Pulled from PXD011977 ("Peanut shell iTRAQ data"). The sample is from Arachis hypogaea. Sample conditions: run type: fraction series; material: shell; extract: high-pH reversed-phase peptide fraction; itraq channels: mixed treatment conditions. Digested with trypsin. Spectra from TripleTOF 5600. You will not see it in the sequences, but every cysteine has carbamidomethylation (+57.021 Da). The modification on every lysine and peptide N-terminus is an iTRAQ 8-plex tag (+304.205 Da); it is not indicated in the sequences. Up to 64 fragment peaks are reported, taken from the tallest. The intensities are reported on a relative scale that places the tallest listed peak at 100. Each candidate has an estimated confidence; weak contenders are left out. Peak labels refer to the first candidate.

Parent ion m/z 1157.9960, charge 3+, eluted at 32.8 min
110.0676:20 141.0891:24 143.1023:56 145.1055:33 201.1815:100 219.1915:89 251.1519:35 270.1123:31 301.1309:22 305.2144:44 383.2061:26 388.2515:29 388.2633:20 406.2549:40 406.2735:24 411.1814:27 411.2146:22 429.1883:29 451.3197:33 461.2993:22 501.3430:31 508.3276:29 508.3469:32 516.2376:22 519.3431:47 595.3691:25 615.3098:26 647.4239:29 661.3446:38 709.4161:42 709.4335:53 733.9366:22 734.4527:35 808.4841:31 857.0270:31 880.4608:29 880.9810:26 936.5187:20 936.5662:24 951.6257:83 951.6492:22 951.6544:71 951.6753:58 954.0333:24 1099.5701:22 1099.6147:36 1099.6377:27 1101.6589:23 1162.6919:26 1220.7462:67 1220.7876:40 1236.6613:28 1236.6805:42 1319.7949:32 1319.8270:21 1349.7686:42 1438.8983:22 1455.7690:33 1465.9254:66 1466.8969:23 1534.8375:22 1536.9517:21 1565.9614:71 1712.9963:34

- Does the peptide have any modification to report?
  No, none.

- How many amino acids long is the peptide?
  Residue count: 23.

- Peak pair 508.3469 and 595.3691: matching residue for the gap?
  Measured gap 87.0222 versus residue mass 87.0320: a match to serine (S).

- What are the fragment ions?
  m/z 451.3197: y1
m/z 508.3469: y2
m/z 595.3691: y3
m/z 709.4161: y4
m/z 808.4841: y5
m/z 1099.6147: y7
m/z 1236.6613: y8
m/z 1349.7686: y9
m/z 1534.8375: y11
m/z 880.4608: y13++
m/z 406.2549: b1
m/z 519.3431: b2
m/z 951.6492: b3
m/z 1220.7462: b6
m/z 1319.8270: b7
m/z 1466.8969: b8
m/z 733.9366: b8++
m/z 1565.9614: b9
m/z 1712.9963: b10
m/z 857.0270: b10++
m/z 501.3430: b2-H2O
m/z 1438.8983: a8
m/z 429.1883: internal HYQ
m/z 661.3446: internal PQGQLH
m/z 305.2144: whole tag

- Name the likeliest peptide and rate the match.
  TLKPGDVFVFPQGQLHYQVNSGK (prob. 0.99)

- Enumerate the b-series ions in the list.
  b1, b2, b3, b6, b7, b8, b9 and b10.

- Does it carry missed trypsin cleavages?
  None present.

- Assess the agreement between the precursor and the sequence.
  theoretical_mz=1157.9887; error=+6.3 ppm.